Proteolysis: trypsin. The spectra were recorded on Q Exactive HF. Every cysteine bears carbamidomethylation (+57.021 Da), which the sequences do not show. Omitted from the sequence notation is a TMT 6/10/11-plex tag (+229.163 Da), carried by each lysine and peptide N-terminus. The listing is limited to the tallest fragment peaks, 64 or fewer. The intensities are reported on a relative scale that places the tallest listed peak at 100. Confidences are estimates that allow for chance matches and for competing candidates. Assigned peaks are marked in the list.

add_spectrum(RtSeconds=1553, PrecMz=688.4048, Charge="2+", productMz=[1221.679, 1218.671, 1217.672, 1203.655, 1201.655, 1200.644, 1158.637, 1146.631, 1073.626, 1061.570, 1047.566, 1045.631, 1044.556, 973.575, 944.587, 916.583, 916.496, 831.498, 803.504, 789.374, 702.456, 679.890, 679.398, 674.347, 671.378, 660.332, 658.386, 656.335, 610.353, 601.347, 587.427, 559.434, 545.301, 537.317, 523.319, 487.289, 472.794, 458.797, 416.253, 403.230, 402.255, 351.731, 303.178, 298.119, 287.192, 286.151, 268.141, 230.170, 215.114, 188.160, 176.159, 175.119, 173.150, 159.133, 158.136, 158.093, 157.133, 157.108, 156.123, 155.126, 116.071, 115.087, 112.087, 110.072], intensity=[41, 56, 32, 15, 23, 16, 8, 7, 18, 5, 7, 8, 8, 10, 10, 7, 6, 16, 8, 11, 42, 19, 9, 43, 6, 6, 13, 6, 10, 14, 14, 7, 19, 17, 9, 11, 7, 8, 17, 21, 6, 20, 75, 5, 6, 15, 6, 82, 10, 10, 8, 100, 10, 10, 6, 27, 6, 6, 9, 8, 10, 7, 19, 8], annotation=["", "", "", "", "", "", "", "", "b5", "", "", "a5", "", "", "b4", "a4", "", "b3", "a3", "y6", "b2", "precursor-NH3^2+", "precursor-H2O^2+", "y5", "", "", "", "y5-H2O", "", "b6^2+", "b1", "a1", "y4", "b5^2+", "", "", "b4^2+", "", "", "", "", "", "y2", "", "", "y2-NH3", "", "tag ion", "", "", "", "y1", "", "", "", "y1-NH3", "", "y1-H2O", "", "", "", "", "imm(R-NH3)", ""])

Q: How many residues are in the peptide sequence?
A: It contains 7 residues.

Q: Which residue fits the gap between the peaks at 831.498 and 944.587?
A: The peaks are 113.089 apart, matching leucine or isoleucine (L/I) with residue mass 113.084.

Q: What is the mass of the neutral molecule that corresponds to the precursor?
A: The neutral mass is 1374.795 Da, from (m/z − 1.00728) × 2.

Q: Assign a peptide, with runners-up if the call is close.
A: {"KDELEQR": "very strong"}

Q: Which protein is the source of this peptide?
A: Dystrobrevin alpha (Dtna, Q9D2N4), residues 522 to 528 (other genes whose proteins hold it: 1).